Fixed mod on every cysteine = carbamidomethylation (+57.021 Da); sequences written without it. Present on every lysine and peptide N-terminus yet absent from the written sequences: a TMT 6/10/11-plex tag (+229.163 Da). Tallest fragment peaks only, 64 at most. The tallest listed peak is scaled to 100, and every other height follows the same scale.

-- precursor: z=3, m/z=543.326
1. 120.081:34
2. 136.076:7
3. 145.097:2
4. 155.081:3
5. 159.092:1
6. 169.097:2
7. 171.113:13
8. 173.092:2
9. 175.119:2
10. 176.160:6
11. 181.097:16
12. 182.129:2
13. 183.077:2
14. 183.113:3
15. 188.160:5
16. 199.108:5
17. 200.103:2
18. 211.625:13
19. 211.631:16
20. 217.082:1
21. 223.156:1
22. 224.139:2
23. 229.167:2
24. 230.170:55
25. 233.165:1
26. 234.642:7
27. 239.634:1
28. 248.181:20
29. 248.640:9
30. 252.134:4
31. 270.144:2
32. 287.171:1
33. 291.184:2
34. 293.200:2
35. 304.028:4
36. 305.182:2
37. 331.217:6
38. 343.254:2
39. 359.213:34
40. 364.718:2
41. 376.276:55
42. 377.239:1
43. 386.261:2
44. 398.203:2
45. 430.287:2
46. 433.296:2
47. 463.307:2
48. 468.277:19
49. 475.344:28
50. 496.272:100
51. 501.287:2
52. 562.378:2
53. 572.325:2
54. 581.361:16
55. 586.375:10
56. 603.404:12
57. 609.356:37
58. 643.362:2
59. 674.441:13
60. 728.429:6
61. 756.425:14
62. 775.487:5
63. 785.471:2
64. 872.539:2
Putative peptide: EHLFPTAQVK 0.99
Modifications: only the fixed ones
Monoisotopic mass: 1626.9499 Da
Backbone bonds with an ion: 9 of 9
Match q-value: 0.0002
Protein: Short-chain specific acyl-CoA dehydrogenase, mitochondrial (Acads, Q07417)
Protein positions: 63-72
Organism: Mus musculus
Explained peaks:
  496.272 b2
  376.276 y1
  230.170 cleaved tag
  609.356 b3
  120.081 imm(F)
  359.213 b1
  475.344 y2
  468.277 a2
  581.361 a3
  181.097 internal PT-H2O
  756.425 b4
  171.113 internal PT-CO
  674.441 y4
  603.404 y3
  586.375 y3-NH3
  248.640 b2(2+)
  331.217 a1
  728.429 a4
  199.108 internal PT
  775.487 y5
  252.134 internal PTA-H2O
  155.081 internal TA-H2O
  872.539 y6
  398.203 internal PTAQ
  305.182 b3(2+)
  200.103 internal AQ
  145.097 internal TA-CO
  173.092 internal TA
  270.144 internal PTA
  239.634 b2-H2O(2+)

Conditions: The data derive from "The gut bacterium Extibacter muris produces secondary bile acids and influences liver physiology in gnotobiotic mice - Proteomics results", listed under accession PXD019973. The sample was obtained from Mus musculus. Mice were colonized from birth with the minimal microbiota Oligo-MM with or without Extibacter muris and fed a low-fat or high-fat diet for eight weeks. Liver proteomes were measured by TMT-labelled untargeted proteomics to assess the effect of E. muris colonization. Liver lysed in urea/CHAPS buffer, desalted, TMT-10-plex labelled; nano-UPLC (C18, 150 min gradient) on Q Exactive HF; search against mouse UniProt in ProteomeDiscoverer 2.2. Experimental condition: material: liver. The enzyme used for digestion was trypsin. Analysis was carried out on Q Exactive HF.